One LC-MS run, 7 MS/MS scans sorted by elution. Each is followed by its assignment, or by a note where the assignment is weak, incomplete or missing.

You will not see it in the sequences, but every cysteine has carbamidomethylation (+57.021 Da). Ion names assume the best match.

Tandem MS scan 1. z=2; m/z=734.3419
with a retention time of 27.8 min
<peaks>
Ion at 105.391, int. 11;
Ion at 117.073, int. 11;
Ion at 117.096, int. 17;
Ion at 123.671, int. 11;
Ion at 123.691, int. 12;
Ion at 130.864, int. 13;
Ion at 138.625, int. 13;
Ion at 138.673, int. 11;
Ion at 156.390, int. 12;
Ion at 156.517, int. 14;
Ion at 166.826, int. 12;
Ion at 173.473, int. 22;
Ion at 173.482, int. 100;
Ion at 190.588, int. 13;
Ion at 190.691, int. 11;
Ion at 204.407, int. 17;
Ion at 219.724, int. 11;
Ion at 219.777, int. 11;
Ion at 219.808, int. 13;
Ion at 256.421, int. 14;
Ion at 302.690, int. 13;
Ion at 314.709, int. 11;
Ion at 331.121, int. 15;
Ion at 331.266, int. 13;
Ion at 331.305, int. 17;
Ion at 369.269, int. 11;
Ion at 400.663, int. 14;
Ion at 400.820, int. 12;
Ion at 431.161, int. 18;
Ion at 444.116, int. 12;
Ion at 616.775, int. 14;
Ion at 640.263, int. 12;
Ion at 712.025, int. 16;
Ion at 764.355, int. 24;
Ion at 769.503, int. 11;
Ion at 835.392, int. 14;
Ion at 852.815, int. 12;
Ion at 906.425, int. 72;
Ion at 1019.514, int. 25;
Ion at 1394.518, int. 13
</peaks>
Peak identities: 431.161 [b4-H2O], 764.355 [y8], 835.392 [y9], 906.425 [y10], 1019.514 [y11]
First choice: SEMTIAAGADSSTAR
Estimated probability: 90%
Calculated mass: 1466.6671 Da | Protein's organism: Nitratidesulfovibrio vulgaris

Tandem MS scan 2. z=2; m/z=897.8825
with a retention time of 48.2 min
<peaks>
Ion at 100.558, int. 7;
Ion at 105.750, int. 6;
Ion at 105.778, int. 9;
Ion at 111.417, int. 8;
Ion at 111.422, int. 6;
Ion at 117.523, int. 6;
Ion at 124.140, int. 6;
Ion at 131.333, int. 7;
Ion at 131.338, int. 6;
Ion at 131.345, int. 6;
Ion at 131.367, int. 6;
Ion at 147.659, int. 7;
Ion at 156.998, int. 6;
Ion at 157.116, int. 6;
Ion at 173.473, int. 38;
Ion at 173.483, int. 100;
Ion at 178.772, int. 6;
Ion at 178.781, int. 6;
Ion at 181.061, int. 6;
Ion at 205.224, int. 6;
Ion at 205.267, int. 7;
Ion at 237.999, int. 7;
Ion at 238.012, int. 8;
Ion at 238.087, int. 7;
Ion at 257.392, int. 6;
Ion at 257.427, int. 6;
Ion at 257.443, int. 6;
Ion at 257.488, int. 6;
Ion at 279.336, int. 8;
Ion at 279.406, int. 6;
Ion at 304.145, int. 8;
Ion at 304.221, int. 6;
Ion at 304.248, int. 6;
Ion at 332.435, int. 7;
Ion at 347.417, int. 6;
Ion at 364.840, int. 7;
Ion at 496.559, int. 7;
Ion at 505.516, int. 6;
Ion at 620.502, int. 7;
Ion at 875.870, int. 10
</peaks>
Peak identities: none
First choice: unidentified

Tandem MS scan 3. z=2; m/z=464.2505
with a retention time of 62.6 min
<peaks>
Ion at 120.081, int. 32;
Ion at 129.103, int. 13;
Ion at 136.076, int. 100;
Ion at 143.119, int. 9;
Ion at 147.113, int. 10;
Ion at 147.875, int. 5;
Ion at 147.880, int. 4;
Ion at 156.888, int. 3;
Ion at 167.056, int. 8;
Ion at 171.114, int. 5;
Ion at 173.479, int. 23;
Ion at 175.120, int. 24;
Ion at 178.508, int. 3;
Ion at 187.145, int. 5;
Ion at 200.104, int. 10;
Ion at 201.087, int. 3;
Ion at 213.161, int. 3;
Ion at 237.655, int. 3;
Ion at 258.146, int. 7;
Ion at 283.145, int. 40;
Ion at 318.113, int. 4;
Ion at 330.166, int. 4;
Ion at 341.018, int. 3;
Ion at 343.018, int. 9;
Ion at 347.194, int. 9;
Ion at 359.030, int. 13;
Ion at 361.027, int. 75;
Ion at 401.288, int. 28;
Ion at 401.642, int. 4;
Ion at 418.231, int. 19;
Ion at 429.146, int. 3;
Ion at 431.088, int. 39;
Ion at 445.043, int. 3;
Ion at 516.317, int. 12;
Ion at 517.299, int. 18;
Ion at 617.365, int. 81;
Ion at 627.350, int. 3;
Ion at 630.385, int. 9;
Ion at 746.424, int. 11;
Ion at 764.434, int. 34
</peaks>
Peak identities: 120.081 [imm(F)], 136.076 [imm(Y)], 175.120 [y1], 283.145 [a2], 330.166 [internal TDL], 401.288 [y3], 516.317 [y4], 617.365 [y5], 746.424 [y6-H2O], 764.434 [y6]
First choice: YFTDLIR
Estimated probability: 95%
Calculated mass: 926.4862 Da | Protein's organism: Nitratidesulfovibrio vulgaris

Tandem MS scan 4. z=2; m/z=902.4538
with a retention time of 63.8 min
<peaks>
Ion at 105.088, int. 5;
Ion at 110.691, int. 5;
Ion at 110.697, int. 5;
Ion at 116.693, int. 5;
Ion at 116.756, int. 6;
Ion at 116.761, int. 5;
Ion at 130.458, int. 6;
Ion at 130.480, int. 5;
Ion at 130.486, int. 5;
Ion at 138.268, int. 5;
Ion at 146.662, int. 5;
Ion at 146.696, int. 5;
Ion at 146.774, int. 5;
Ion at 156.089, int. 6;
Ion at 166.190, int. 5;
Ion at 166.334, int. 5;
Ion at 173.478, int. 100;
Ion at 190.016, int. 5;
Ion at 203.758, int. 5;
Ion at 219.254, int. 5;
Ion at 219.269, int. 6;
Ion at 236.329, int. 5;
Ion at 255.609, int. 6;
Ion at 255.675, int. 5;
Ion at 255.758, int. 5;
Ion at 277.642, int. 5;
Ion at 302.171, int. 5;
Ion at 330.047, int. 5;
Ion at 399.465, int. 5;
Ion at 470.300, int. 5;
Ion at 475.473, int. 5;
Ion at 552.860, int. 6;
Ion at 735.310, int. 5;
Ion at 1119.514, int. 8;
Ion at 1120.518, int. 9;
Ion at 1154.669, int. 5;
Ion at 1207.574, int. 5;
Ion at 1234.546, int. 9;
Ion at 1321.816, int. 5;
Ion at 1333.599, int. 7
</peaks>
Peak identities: 1207.574 [b11]
First choice: AHDAYGVKHIDERHR
Estimated probability: 55%
Close rivals: VASIVVDGEVVGGEGMER as its M+1 isotope, probability 15%
The evidence is split between these peptides.

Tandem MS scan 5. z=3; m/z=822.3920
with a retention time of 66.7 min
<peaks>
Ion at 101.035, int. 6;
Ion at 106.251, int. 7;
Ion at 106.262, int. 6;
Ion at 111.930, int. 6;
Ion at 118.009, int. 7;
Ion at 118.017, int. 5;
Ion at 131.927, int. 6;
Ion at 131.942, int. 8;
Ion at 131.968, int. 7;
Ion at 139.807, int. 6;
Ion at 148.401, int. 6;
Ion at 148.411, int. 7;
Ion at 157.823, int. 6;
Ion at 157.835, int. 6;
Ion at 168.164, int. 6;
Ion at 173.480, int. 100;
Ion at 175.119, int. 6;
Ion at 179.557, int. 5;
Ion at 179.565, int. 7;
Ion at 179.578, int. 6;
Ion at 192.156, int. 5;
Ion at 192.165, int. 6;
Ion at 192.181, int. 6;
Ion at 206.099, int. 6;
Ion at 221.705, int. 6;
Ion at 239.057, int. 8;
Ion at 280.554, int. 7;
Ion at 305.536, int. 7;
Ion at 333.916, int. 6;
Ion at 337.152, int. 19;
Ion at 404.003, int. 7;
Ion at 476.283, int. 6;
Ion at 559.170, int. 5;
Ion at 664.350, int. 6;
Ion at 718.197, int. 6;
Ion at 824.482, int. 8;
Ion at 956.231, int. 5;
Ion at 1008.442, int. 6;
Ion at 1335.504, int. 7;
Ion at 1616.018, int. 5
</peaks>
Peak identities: none
First choice: unassigned

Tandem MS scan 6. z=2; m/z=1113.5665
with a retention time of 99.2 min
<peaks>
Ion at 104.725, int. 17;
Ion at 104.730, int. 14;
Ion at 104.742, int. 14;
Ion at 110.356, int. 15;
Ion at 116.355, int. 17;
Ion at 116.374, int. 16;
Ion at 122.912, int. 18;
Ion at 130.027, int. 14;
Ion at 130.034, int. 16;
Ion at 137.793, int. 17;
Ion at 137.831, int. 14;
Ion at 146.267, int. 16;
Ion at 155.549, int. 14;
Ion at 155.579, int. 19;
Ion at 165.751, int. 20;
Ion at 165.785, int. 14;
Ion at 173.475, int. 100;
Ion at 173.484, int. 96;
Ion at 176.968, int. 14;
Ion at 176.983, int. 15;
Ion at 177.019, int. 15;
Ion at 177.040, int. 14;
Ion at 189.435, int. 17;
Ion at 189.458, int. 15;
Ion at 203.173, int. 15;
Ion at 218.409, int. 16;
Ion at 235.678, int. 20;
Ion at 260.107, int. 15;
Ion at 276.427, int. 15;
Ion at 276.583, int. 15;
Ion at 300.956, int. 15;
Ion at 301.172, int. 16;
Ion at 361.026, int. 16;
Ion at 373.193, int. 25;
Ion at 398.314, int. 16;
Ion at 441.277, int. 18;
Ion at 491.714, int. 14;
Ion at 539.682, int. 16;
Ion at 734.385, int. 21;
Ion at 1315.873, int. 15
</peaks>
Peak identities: none
First choice: no confident match

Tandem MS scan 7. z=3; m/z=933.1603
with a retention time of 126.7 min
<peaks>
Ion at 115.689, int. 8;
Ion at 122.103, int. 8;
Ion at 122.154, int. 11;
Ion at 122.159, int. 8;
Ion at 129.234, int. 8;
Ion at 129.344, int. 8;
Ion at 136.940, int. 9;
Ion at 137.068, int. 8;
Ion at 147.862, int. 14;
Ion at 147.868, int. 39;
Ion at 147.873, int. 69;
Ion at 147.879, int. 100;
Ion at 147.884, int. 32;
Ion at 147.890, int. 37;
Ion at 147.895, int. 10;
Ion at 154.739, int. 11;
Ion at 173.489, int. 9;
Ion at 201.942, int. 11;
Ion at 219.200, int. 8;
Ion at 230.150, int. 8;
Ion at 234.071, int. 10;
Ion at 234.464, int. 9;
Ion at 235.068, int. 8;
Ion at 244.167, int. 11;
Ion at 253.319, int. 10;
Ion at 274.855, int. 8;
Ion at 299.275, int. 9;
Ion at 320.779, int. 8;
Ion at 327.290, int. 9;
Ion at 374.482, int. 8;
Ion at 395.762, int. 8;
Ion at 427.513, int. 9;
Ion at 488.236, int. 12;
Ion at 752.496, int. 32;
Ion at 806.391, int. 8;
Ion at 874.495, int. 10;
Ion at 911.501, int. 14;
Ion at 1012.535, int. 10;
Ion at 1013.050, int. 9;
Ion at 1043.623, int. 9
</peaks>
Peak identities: none
First choice: none found

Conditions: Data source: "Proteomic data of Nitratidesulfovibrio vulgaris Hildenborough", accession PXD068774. Sample organism: Nitratidesulfovibrio vulgaris str. Hildenborough. Experimental condition: strain: Hildenborough DSM 644; material: whole cell pellet; treatment: no sulfamethoxazole; dose: 0 µM; medium: hydrogen, acetate, sulfate; time: day 31, late stationary phase; extract: tryptic digest of crude extract. Protease for the digest: trypsin. Instrument = Orbitrap Fusion; fragmentation = HCD.